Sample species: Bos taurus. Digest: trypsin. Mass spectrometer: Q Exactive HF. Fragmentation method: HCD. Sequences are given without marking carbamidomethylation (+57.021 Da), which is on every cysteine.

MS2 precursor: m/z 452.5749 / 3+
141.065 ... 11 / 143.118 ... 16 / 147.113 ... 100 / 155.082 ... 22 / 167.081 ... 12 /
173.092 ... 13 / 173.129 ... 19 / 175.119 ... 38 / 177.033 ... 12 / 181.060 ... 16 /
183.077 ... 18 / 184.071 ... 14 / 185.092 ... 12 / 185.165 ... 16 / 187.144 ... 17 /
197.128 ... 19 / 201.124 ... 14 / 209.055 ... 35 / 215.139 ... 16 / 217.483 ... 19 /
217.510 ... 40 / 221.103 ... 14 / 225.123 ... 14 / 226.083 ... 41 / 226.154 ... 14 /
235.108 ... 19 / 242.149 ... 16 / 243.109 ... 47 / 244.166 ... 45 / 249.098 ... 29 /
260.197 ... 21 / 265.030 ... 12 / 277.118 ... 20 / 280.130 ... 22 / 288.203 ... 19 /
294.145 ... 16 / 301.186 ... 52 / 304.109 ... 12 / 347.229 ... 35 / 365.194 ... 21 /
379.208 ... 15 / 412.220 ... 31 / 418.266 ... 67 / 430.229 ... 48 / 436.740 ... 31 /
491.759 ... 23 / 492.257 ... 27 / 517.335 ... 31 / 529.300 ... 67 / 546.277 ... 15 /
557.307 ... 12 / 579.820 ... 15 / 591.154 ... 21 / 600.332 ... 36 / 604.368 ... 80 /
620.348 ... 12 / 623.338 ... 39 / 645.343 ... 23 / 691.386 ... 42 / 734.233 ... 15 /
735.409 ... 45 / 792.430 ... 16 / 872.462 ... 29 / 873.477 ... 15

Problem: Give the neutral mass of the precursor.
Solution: 1354.703 Da = 3 × (m/z − 1.00728).

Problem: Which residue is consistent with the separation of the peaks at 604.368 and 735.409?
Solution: A difference of 131.041 is observed; it matches methionine (M), residue mass 131.040.

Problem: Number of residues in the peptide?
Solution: A total of 12 residues.

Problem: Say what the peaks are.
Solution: 147.113 = y1+, 260.197 = y2+, 347.229 = y3+, 418.266 = y4+, 517.335 = y5+, 604.368 = y6+, 735.409 = y7+, 872.462 = y8+, 436.740 = y8++, 557.307 = y10++, 243.109 = b2+, 201.124 = y4-NH3++, 491.759 = y9-H2O++, 492.257 = y9-NH3++, 226.083 = b2-NH3+, 379.208 = internal LQH

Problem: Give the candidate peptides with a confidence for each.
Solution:
#1 NQLQHMSVASIK - 99%